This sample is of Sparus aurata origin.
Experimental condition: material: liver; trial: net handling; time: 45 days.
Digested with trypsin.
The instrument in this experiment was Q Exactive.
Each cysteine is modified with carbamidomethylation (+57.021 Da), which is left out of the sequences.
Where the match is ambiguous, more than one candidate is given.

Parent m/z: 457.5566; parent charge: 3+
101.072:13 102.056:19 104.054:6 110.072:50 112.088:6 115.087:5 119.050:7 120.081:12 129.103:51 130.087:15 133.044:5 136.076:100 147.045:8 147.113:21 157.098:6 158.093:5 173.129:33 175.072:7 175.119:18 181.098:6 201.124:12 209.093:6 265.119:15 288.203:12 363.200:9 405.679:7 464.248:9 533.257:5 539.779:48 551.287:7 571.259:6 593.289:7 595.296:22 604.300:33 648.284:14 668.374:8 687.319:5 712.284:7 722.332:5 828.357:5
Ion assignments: immonium Y 136.08, y9++ 539.78, y10++ 604.30, y10-H2O++ 595.30, immonium E 102.06, y1 175.12, a2 265.12, y3 363.20, y4 464.25, y5 593.29, immonium R-NH3 112.09, y6 722.33, y1-NH3 158.09
Putative peptide: YETRVEETTSR, confident, 99%
Mods: none
Chemical formula: C56H91N17O23
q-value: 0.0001
Source protein: Complement component C9 (c9, A0A671XHX8)
Residues: 206-216
Species: Sparus aurata
Neutral mass: 1369.648 Da
Order taken from the database: T3-V5, T9-S10